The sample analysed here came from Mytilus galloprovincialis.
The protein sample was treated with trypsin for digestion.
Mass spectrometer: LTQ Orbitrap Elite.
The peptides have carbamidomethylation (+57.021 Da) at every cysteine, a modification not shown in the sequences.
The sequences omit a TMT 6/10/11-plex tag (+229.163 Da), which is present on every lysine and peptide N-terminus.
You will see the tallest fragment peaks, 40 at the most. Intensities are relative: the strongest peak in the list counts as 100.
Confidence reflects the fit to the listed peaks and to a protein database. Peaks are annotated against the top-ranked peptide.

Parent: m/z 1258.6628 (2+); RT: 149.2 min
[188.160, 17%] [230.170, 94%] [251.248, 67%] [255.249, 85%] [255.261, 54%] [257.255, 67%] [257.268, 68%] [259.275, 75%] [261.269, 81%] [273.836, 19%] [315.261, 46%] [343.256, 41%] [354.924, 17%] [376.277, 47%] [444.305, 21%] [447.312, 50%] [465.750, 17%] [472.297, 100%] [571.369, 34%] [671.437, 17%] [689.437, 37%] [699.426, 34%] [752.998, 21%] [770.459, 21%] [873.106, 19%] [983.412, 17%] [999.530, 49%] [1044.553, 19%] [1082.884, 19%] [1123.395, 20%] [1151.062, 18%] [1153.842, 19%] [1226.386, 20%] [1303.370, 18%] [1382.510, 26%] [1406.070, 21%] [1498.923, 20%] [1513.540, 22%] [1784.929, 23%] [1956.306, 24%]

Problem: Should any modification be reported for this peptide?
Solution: No reportable modification.

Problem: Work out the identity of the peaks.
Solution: y1 = 376.277, y2 = 447.312, y4 = 689.437, b1 = 343.256, b2 = 472.297, b3 = 571.369, b4 = 699.426, b5 = 770.459, b7 = 999.530, y4-H2O = 671.437, a1 = 315.261, a2 = 444.305, cleaved tag = 230.170

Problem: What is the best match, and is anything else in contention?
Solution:
  IEVQANDLGDLDEADIEAK 99%

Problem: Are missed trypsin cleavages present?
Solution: None.

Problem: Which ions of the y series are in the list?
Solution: y1, y2 and y4.